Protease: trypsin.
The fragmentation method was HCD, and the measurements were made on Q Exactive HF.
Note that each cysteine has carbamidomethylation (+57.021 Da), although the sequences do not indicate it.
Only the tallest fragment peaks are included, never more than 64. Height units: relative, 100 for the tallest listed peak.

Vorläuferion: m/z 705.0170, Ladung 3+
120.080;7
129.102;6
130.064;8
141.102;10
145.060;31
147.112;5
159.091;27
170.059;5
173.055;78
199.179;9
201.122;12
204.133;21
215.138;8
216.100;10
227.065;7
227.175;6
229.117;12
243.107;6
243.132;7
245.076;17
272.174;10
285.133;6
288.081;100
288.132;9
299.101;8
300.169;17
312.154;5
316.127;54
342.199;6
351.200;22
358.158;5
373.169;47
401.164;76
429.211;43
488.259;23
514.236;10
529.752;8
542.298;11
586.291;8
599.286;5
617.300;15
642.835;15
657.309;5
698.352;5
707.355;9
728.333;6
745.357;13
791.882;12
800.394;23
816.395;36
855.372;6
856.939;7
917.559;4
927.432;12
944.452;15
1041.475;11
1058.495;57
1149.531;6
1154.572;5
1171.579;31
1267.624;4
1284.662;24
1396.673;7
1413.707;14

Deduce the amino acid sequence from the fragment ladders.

The precursor ion at m/z 705.0170 carries charge 3+, so its neutral mass is 2112.029 Da.

y series, C-terminal residue first, counted from water plus a proton (19.018):
y1 147.112: +128.094 = K
y2 204.133: +57.021 = G
y3 351.200: +147.067 = F
y4 488.259: +137.059 = H
y5 617.300: +129.041 = E
y6 745.357: +128.057 = Q
y7 816.395: +71.038 = A
y8 944.452: +128.057 = Q
y9 1058.495: +114.043 = N
y10 1171.579: +113.084 = L/I
y11 1284.662: +113.083 = L/I
y12 1413.707: +129.045 = E
What is left from the last y ion to MH+: 699.33 = an unassigned stretch

b series, read from the N-terminus, beginning at a proton (1.007):
b? 173.055: +172.048 = maybe D + G; order not shown
b? 288.081: +115.026 = D
b? 401.164: +113.083 = L/I

The complement of y 1413.707 lies 299.17 from b 401.164: maybe L/I + W; order not shown

Partial sequence: <gap 172.048>DL<gap 299.17>ELLNQAQEHFGK. Read L as L or I.

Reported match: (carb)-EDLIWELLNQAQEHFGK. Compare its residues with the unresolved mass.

172.048: (carb)-E, 172.048 by calculation
299.17: IW, 299.163 by calculation
The whole peptide comes to 2112.028 Da, against 2112.029 measured.

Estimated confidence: high
Assigned peaks:
- 147.112: y1
- 204.133: y2
- 351.200: y3
- 488.259: y4
- 617.300: y5
- 745.357: y6
- 816.395: y7
- 944.452: y8
- 1058.495: y9
- 529.752: y9++
- 1171.579: y10
- 586.291: y10++
- 1284.662: y11
- 642.835: y11++
- 1413.707: y12
- 707.355: y12++
- 800.394: y13++
- 856.939: y14++
- 173.055: b1
- 288.081: b2
- 401.164: b3
- 129.102: y1-H2O
- 599.286: y5-H2O
- 728.333: y6-NH3
- 927.432: y8-NH3
- 1041.475: y9-NH3
- 1267.624: y11-NH3
- 1396.673: y12-NH3
- 698.352: y12-H2O++
- 791.882: y13-NH3++
- 145.060: a1
- 373.169: a3
- 199.179: LI-CO internal
- 201.122: DL-CO internal
- 215.138: EL-CO internal
- 227.175: LI internal
- 229.117: DL internal
- 243.107: NQ internal
- 243.132: EL internal
- 272.174: IW-CO internal
- 285.133: HF internal
- 288.132: WE-CO internal
- 300.169: IW internal
- 316.127: WE internal
- 342.199: DLI internal
- 429.211: IWE internal
- 542.298: LIWE internal
- 120.080: immonium F
- 159.091: immonium W